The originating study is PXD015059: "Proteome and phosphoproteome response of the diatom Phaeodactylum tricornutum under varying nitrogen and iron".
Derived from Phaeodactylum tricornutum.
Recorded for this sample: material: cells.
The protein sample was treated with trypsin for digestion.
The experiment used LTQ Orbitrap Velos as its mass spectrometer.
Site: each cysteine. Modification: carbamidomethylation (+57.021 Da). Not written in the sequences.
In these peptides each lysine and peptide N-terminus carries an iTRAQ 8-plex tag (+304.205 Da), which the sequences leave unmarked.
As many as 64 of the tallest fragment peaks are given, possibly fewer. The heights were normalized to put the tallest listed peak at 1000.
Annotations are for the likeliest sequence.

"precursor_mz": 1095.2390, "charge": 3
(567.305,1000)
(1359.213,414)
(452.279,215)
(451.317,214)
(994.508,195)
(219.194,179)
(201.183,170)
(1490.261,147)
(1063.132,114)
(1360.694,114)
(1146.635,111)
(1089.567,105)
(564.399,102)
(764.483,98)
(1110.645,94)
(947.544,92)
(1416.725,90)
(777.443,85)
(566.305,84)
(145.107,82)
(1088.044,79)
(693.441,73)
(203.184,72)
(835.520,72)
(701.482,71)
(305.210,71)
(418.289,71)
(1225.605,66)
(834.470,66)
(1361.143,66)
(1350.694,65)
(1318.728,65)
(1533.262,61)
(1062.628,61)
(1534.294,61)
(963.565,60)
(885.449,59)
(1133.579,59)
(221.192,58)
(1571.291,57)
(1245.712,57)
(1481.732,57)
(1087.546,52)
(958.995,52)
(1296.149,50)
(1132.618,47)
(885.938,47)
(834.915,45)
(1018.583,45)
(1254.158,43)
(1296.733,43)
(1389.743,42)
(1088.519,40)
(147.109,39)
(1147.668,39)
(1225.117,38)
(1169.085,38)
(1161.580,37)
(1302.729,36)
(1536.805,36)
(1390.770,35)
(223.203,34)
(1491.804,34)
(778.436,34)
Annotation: y1 451.317, y2 564.399, y3 693.441, y4 764.483, y5 835.520, y6 963.565, y7 1110.645, y8 1296.733, y17^2+ 1133.579, y18^2+ 1169.085, y20^2+ 1254.158, y22^2+ 1359.213, y23^2+ 1416.725, b1 452.279, b2 567.305, b4 777.443, b5 834.470, b6 947.544, b7 1018.583, b8 1146.635, b9 1245.712, b10 1302.729, b11 1389.743, y22-NH3^2+ 1350.694, parent-NH3^3+ 1089.567, cleaved tag 305.210
Proposed peptide: FDPLGLAQVGSEQTFAWFQAAELK with a sodium ion in place of a proton (+21.982 Da) (unlocalised)
Reliability: 90%
Next best: none found
Protein: Uncharacterized protein (PTTT1_LOCUS52891, A0A8J9XAA0); Species: Phaeodactylum tricornutum; Measured neutral mass: 3282.695 Da